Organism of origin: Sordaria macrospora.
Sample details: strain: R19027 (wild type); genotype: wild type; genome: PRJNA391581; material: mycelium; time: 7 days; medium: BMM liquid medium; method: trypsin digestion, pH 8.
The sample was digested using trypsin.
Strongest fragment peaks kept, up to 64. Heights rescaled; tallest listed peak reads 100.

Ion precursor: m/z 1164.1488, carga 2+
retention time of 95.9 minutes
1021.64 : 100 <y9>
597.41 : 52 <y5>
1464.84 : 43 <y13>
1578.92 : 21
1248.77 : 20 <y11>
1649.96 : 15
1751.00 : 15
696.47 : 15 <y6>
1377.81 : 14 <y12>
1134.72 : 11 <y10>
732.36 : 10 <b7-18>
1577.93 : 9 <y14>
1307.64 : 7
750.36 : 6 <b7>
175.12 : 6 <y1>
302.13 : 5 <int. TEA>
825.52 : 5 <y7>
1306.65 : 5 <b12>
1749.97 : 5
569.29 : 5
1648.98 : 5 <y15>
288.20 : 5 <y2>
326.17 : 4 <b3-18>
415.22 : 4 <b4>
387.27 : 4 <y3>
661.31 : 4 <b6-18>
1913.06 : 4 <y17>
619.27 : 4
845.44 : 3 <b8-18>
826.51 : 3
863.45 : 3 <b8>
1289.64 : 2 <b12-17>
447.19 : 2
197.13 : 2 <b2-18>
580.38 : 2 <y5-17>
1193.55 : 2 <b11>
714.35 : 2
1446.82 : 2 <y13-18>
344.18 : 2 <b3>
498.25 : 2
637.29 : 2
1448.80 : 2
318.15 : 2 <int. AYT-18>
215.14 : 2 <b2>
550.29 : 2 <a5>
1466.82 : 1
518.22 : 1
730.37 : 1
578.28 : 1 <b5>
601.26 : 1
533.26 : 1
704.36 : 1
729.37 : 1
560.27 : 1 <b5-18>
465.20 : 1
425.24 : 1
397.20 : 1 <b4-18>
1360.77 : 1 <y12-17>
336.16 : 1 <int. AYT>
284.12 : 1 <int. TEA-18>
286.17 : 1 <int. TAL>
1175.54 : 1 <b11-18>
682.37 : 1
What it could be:
  LTEAYTALSENLPVEVPIVIR - 99%
Intensity explained: 79%
Bonds covered: 17 of 20